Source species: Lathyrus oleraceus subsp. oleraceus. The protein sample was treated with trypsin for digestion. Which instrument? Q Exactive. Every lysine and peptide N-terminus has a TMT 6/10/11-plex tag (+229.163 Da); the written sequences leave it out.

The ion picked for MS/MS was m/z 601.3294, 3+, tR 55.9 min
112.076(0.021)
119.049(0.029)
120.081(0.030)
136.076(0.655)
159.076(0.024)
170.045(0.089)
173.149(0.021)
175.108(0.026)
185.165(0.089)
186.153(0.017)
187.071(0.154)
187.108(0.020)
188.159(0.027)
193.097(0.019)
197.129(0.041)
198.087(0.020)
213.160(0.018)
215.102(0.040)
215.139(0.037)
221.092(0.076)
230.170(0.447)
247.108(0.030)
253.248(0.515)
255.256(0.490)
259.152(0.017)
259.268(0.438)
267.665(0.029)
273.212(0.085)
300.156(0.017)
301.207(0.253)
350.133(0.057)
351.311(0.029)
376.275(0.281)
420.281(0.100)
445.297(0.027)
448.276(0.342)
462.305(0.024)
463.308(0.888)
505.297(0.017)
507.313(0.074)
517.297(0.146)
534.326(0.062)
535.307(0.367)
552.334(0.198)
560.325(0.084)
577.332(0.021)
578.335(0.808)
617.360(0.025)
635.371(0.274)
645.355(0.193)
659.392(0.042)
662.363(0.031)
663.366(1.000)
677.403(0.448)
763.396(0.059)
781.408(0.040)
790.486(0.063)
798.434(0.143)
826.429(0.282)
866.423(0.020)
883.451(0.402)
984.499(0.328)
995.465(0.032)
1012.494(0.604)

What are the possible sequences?
  AFSQYGEIVDSK [very strong, 99%]

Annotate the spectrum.
663.366	b4
463.308	y2
578.335	y3
136.076	imm. Y
1012.494	b7
677.403	y4
230.170	cleaved tag
883.451	b6
535.307	b3
448.276	b2
984.499	a7
826.429	b5
376.275	y1
635.371	a4
301.207	b1
645.355	b4-H2O
187.071	int GE
517.297	b3-H2O
798.434	a5
420.281	a2
185.165	int IV-CO
273.212	a1
560.325	y3-H2O
221.092	int YG
507.313	a3
790.486	y5
350.133	int YGE
659.392	y4-H2O
215.102	int VD
995.465	b7-NH3
120.081	imm. F
445.297	y2-H2O
159.076	int GE-CO
866.423	b6-NH3
187.108	int VD-CO
193.097	int YG-CO
213.160	int IV
300.156	int GEI

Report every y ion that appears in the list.
y1, y2, y3, y4 and y5.

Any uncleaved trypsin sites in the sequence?
None were missed.

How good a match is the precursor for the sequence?
A theoretical m/z of 601.3294 puts the error at 0.0 ppm.